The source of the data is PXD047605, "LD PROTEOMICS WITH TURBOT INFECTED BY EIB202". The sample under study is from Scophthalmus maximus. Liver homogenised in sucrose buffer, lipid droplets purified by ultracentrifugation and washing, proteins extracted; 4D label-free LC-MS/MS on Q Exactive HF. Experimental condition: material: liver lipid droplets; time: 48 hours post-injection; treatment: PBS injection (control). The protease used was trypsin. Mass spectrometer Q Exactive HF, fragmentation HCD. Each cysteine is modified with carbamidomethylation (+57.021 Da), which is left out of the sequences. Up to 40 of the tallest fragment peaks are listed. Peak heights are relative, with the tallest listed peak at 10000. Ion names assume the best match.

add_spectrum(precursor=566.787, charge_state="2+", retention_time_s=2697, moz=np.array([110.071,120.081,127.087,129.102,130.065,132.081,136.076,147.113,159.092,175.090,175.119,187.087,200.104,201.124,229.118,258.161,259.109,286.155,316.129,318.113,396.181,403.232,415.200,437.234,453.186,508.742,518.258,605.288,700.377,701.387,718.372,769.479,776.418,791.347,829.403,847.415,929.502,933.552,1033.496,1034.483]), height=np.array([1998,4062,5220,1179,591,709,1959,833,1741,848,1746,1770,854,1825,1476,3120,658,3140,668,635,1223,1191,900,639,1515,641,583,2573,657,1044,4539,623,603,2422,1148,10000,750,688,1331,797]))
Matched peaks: 175.12: y1 +R, 403.23: y3 +LD, 518.26: y4 +D, 605.29: y5 +S, 718.37: y6 +L, 847.42: y7 +E, 1033.50: y8 +W, 286.16: b2 +VW, 415.20: b3 +E, 829.40: y7-H2O, 508.74: y8-NH3++, 258.16: a2, 201.12: int. LS, 229.12: int. DL, 316.13: int. WE, 159.09: Imm-W
Best hit: VWELSDLDR
Probability: 99%
Modified residues: none
Monoisotopic mass: 1131.5560 Da
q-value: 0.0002